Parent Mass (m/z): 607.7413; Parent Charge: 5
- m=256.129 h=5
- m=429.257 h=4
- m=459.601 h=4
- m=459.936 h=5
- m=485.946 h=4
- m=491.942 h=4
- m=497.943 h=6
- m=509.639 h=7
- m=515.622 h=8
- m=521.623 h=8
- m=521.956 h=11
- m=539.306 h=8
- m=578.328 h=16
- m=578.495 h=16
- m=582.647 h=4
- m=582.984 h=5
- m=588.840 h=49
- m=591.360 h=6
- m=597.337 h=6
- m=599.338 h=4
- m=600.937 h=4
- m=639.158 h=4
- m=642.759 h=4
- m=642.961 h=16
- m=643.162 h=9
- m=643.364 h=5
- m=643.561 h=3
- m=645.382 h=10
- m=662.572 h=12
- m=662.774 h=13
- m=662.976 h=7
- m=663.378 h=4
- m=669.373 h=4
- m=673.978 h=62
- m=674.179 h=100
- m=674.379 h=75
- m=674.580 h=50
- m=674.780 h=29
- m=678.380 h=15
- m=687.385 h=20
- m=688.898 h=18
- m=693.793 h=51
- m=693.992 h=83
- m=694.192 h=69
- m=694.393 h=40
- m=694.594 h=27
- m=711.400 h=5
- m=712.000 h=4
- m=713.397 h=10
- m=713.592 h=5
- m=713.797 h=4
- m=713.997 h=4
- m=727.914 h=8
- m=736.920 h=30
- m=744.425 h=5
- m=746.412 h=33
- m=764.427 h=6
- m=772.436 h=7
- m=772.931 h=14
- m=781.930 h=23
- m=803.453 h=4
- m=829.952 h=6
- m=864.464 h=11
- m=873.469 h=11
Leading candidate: SVKTTNLLEKASTVADSIVDALEKRKAF
Reliability: 90%
PTMs: none
Formula: C133H228N36O44
Backbone bonds with an ion: 9 of 27
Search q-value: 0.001
Protein: Small ribosomal subunit protein uS3c (rps3, Q08365)
Protein's organism: Chlamydomonas reinhardtii
Neutral mass: 3033.670 Da
Order not fixed by the main ion series: S1-L7, E9-T13, D20-F28
Peak assignments:
- y9²⁺, 539.306
- y10²⁺ +V, 588.840
- y11²⁺ +I, 645.382
- y12²⁺ +S, 688.898
- y12³⁺, 459.601
- y13²⁺ +D, 746.412
- y13³⁺, 497.943
- y14²⁺ +A, 781.930
- y14³⁺, 521.623
- y21³⁺, 764.427
- b7, 744.425
- b8²⁺ +L, 429.257
- b13²⁺, 687.385
- b14²⁺ +V, 736.920
- b15²⁺ +A, 772.436
- b16²⁺ +D, 829.952
- b17²⁺ +S, 873.469
- b17³⁺, 582.647
- y14-H2O²⁺, 772.931
- b13-H2O²⁺, 678.380
- b14-H2O²⁺, 727.914
- b17-H2O²⁺, 864.464
- y12³⁺ isotope, 459.936
- y14³⁺ isotope, 521.956
- b17³⁺ isotope, 582.984

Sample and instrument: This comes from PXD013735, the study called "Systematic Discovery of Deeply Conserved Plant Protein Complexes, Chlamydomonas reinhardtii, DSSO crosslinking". Sampled organism(s): Chlamydomonas reinhardtii. Conditions of this sample: run type: fraction series; strain: UTEX 90; material: whole-cell native extract; treatment: DSSO crosslinking (0.5 mM, 1 hour); extract: size exclusion chromatography fraction of native extract; fraction: SEC fraction 6. Proteins were proteolysed with chymotrypsin. MS instrument: Orbitrap Fusion Lumos | fragmentation: CID.